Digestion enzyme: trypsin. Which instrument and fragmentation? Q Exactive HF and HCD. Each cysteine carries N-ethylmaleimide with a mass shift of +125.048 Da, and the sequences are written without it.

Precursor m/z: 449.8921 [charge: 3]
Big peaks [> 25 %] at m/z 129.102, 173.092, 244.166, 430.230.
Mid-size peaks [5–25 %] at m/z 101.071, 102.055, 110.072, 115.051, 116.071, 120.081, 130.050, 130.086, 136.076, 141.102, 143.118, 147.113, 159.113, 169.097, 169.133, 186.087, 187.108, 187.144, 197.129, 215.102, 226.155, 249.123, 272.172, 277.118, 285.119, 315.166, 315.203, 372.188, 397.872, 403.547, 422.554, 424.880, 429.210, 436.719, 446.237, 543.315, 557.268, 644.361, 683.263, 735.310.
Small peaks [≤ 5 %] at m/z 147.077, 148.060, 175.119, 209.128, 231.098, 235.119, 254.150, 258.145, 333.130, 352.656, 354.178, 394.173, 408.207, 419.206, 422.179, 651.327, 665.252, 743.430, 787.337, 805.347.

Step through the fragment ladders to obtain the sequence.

The uncharged mass of the precursor at m/z 449.8921 (3+) is 1346.654 Da.

We read the y series from the C-terminus, starting from water plus a proton (19.018):
y1 147.113: +128.095 = K
y2 244.166: +97.053 = P
y3 315.203: +71.037 = A
y4 430.230: +115.027 = D
y5 543.315: +113.085 = L/I
y6 644.361: +101.046 = T
The last y ion falls 703.30 short of MH+, which corresponds to a gap, left open

With a proton (1.007) as the starting point, the b ladder from the N-terminus reads:
b 372.188: +371.181 = a gap, left open
b 429.210: +57.022 = G
b 557.268: +128.058 = Q
b 805.347: +248.079 = a gap that fits M(+15.99) + T (order open)

Given the precursor mass, the b ion at 557.268 and the y ion at 644.361 break bonds that are 147.04 apart: M(+15.99)

What the steps support is <gap 371.181>GQM(+15.99)TLDAPK; they leave the rest open. Each L may be isoleucine.

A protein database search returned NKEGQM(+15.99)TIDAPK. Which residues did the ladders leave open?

371.181 Da is NKE, whose residues add up to 371.180.
Its calculated mass is 1346.650 Da, and the precursor gives 1346.654.

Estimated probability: 99%
Explained peaks: 101.07 [imm. Q] | 102.06 [imm. E] | 129.10 [y1-H2O] | 130.09 [y1-NH3] | 147.11 [y1] | 226.16 [y2-H2O] | 244.17 [y2] | 315.17 [internal KEG] | 315.20 [y3] | 352.66 [b6++] | 354.18 [b3-H2O] | 372.19 [b3] | 394.17 [b7-H2O++] | 429.21 [b4] | 430.23 [y4] | 543.32 [y5] | 557.27 [b5] | 644.36 [y6] | 787.34 [b7-H2O] | 805.35 [b7]